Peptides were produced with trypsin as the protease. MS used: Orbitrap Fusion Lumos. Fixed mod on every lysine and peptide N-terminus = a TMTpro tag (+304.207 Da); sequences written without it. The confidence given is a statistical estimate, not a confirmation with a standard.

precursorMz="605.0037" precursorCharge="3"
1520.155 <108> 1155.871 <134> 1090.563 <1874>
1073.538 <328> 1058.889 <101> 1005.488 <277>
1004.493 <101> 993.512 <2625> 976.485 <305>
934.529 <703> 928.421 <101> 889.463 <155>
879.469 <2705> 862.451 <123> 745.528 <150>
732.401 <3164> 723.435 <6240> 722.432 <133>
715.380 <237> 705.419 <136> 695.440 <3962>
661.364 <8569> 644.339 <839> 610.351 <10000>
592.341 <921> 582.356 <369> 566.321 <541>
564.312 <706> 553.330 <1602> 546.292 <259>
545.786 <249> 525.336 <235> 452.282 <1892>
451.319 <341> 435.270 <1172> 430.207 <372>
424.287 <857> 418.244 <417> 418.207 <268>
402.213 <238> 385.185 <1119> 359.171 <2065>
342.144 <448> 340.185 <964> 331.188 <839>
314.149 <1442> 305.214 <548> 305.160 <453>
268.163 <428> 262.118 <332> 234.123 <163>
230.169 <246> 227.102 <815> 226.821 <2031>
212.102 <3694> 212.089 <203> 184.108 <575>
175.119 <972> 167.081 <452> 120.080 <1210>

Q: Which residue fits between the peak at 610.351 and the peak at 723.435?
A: The spacing of 113.084 matches leucine or isoleucine (L/I), whose residue mass is 113.084.

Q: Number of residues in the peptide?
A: 13 residues.

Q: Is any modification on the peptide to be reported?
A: None to report.

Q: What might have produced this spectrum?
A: FTGIPNFAPELFR, 0.99

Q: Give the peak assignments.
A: 175.119 [y1]; 435.270 [y3]; 564.312 [y4]; 661.364 [y5]; 331.188 [y5++]; 732.401 [y6]; 879.469 [y7]; 993.512 [y8]; 1090.563 [y9]; 545.786 [y9++]; 452.282 [b1]; 553.330 [b2]; 610.351 [b3]; 723.435 [b4]; 934.529 [b6]; 305.160 [y2-NH3]; 418.244 [y3-NH3]; 644.339 [y5-NH3]; 715.380 [y6-NH3]; 862.451 [y7-NH3]; 976.485 [y8-NH3]; 1073.538 [y9-NH3]; 592.341 [b3-H2O]; 705.419 [b4-H2O]; 424.287 [a1]; 525.336 [a2]; 582.356 [a3]; 695.440 [a4]; 184.108 [internal-PN-CO]; 212.102 [internal-PN]; 227.102 [internal-PE]; 234.123 [internal-NF-CO]; 262.118 [internal-NF]; 268.163 [internal-GIP]; 340.185 [internal-PEL]; 359.171 [internal-PNF]; 430.207 [internal-PNFA]; 120.080 [immonium F]; 305.214 [cleaved tag]; 546.292 [y9++ isotope]

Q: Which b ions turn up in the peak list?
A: b1, b2, b3, b4 and b6.

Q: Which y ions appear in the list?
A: y1, y3, y4, y5, y6, y7, y8 and y9.

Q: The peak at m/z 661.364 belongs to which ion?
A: The annotation at m/z 661.364 is y5, which stands for the last 5 residues (PELFR), charge 1+.